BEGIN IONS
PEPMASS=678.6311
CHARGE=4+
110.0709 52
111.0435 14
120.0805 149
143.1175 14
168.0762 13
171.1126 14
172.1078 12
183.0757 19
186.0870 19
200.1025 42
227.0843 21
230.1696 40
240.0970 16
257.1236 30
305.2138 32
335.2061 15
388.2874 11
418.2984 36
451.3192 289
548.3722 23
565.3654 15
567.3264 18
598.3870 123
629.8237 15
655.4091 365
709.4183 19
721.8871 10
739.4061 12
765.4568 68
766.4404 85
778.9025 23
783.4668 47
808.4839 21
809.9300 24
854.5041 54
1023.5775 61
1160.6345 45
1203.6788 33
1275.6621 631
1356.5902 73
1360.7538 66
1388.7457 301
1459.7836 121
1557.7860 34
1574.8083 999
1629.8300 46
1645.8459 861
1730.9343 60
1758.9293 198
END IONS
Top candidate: (tmtpro)-LFGSVTNHDIADALVAQGFK(tmtpro) 99%
Modified residues: a TMTpro tag on the N-terminus and a TMTpro tag on K20
Chemical formula: C111[13C]14H197N27[15N]4O35
Calculated mass: 2710.4939 Da
Error: +0.5 ppm
Bonds covered: 17 of 19
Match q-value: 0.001
Residues whose order the peaks leave open: G3-S4, T6-N7
Fragment assignments: b12 = 1574.8083, b13 = 1645.8459, b9 = 1275.6621, y3 = 655.4091, b10 = 1388.7457, y1 = 451.3192, b14 = 1758.9293, immonium F = 120.0805, y2 = 598.3870, b11 = 1459.7836, y4-17 = 766.4404, y4-18 = 765.4568, a10 = 1360.7538, b7 = 1023.5775, a14 = 1730.9343, y5 = 854.5041, immonium H = 110.0709, y4 = 783.4668, b8 = 1160.6345, int. AQ = 200.1025, b1 = 418.2984, b12-17 = 1557.7860, cleaved tag = 305.2138, int. AQG = 257.1236, b12-18^2 = 778.9025, b5 = 808.4839, b4 = 709.4183, int. QG = 186.0870, b9-17^2 = 629.8237, b2 = 565.3654, int. VA-28 = 143.1175, int. VA = 171.1126, int. AQ-28 = 172.1078, b11-17^2 = 721.8871

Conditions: The digest was prepared with trypsin. MS/MS acquired on Orbitrap Exploris 480. Fragments with a clear isotope pattern were recalculated as singly charged ions.